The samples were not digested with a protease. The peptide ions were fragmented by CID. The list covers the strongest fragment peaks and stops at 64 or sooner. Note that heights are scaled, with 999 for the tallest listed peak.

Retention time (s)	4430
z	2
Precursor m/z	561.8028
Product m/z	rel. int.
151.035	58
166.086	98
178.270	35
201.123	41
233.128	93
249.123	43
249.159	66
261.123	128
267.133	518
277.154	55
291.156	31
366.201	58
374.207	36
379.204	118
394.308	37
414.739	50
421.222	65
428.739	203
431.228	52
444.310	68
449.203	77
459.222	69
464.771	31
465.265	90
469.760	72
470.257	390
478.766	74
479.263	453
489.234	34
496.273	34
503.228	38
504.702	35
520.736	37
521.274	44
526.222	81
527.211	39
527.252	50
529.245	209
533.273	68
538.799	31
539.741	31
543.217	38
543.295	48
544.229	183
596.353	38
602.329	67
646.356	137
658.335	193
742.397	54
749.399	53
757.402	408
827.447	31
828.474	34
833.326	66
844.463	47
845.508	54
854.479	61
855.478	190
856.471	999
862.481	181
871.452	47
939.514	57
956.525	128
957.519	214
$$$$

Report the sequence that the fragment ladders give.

From precursor m/z 561.8028 and charge 2+, the neutral mass comes to 1121.591 Da.

For the y series, read from the C-terminus and start from water plus a proton (19.018):
y1 166.086: +147.068 = F
y2 267.133: +101.047 = T
y3 366.201: +99.068 = V
y4 465.265: +99.064 = V
y5 602.329: +137.064 = H
y6 749.399: +147.070 = F
y7 862.481: +113.082 = L/I
From the end of the y ladder to the whole peptide (MH+): 260.12 = a gap consistent with L/I + M(+15.99), or P + Y

The b-ion series, read from the N-terminus, with a start of 1.007 (one proton):
b2 261.123: +260.116 = a gap consistent with L/I + M(+15.99), or P + Y
b3 374.207: +113.084 = L/I
b4 521.274: +147.067 = F
b5 658.335: +137.061 = H
b6 757.402: +99.067 = V
b7 856.471: +99.069 = V
b8 957.519: +101.048 = T
From the last b ion up to MH+ less water: 147.07 = F

Combined: [gap 260.116]LFHVVTF. These steps give only the mass of each gap. Read L as L or I.

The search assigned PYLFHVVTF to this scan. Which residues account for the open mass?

PY accounts for the 260.116 gap (calc. 260.116).
The peptide's calculated mass is 1121.591 Da.

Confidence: 99%
Labelled peaks:
166.086 y1
267.133 y2
366.201 y3
465.265 y4
602.329 y5
749.399 y6
862.481 y7
261.123 b2
374.207 b3
521.274 b4
658.335 b5
757.402 b6
379.204 b6²⁺
856.471 b7
428.739 b7²⁺
957.519 b8
479.263 b8²⁺
249.123 y2-H2O
844.463 y7-H2O
939.514 b8-H2O
470.257 b8-H2O²⁺
233.128 a2
828.474 a7
201.123 VT internal
249.159 YL-CO internal
277.154 YL internal